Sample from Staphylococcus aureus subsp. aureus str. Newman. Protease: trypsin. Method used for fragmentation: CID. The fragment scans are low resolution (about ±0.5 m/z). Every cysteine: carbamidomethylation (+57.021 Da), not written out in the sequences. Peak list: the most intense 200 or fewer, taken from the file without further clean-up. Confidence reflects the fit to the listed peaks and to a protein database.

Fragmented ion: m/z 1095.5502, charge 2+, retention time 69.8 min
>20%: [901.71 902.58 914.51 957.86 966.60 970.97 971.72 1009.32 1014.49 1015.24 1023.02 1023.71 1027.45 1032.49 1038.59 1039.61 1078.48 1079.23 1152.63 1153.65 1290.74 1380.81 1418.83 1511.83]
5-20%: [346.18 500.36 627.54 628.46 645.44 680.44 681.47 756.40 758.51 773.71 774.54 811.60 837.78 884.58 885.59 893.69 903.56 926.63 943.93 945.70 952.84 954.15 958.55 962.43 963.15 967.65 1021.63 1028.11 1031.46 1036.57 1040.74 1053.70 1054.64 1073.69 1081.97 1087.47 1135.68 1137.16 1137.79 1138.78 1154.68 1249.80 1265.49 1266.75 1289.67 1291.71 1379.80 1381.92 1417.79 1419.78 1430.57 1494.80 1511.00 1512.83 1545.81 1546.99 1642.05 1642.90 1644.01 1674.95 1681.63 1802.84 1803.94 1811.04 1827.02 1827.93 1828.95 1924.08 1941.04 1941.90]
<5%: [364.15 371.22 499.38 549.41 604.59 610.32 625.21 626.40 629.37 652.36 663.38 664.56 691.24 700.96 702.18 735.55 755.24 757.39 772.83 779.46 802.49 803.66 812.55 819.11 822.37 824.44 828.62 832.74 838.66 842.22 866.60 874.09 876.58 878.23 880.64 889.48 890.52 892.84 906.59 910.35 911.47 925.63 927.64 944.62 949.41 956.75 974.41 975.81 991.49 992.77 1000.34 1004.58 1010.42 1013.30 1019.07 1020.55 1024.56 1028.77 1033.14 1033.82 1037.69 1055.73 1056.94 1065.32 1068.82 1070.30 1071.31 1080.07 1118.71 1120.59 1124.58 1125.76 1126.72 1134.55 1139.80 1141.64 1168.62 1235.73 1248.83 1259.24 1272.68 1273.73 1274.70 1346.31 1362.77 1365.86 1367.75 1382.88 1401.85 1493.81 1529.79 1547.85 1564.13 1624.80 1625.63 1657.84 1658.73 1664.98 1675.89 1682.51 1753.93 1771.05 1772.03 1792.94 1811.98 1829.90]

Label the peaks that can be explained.
645.44: y5 | 1038.59: y8 +HQQ | 1137.79: y9 +V | 1265.49: y10 +Q | 1379.80: y11 +N | 1511.00: y12 +M | 885.59: y14++ +QM | 970.97: y16++ +LG | 1027.45: y17++ +L | 364.15: b3 +HLL | 549.41: b5 +GQ | 680.44: b6 +M | 925.63: b8 +MN | 1053.70: b9 +Q | 1152.63: b10 +V | 1289.67: b11 +H | 1417.79: b12 +Q | 1545.81: b13 +Q | 499.38: y4-H2O | 500.36: y4-NH3 | 884.58: y7-NH3 | 346.18: b3-H2O | 663.38: b6-NH3 | 1036.57: b9-NH3 | 1134.55: b10-H2O | 1135.68: b10-NH3 | 1272.68: b11-NH3 | 773.71: y6 or b13++ | 901.71: y7 or b15++ | 1037.69: b9-NH3 M+1 | 1138.78: y9 M+1

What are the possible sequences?
HLLGQMMNQVHQQQQELK [very high, 99%]

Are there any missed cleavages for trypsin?
No missed cleavages.

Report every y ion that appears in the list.
y5, y8, y9, y10, y11, y12, y14, y16 and y17.

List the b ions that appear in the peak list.
b3, b5, b6, b8, b9, b10, b11, b12 and b13.